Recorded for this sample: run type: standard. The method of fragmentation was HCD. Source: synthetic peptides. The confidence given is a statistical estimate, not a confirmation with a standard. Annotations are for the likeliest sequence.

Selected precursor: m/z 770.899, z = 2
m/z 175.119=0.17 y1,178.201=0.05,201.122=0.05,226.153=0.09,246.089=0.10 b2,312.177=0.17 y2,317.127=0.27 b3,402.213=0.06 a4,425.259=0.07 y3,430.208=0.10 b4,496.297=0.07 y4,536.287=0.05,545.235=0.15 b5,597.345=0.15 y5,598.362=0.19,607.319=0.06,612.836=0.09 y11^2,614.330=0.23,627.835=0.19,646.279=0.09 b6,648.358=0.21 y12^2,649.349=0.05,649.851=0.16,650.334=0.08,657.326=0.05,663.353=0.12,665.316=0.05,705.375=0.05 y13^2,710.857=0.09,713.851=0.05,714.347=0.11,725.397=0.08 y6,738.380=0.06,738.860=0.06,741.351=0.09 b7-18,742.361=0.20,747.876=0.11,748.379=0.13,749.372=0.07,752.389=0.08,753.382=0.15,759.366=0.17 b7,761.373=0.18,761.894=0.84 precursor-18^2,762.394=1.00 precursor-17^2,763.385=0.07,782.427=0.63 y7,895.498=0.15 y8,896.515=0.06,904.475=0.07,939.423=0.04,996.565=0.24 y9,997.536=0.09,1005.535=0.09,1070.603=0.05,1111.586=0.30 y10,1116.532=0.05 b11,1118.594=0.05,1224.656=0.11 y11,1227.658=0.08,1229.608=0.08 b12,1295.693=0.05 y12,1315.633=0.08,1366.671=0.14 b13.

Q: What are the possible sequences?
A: MNALDTLGQTALHR (prob. 0.99)

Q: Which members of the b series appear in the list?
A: b2, b3, b4, b5, b6, b7, b11, b12 and b13.